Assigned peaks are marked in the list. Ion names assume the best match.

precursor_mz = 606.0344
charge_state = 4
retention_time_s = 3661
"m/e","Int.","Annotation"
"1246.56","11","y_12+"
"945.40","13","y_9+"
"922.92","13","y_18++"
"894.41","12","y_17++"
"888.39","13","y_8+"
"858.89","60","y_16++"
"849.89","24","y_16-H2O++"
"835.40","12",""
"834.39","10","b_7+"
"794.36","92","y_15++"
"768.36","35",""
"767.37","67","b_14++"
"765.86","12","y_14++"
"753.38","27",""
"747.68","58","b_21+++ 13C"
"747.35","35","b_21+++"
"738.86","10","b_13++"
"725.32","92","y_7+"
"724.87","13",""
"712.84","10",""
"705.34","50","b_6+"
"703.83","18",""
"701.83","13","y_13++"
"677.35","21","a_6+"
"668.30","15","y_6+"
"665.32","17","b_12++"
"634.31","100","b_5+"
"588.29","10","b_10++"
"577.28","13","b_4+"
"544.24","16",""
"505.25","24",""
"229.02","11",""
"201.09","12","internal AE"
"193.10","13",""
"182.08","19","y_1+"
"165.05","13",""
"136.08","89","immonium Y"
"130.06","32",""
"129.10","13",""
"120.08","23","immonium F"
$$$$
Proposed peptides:
#1 RFSWGAEGQRPGFGYGGRASDY [high]
Mass error: +1.6 ppm; Matched intensity: 79%; Bond coverage: 13 of 21; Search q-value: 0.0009; Protein: Myelin basic protein (MBP, P02686); Precursor neutral mass: 2420.108 Da; Stretches of unproven order: R1-W4, P11-G12, G17-D21

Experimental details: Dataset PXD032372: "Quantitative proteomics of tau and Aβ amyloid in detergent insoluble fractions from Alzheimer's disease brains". The sample derives from Homo sapiens. Conditions of this sample: material: frontal cortex; clinical group: Alzheimer's disease. Cleavage enzyme: Lys-N. For these measurements the instrument was Orbitrap Eclipse and fragmentation was done by HCD.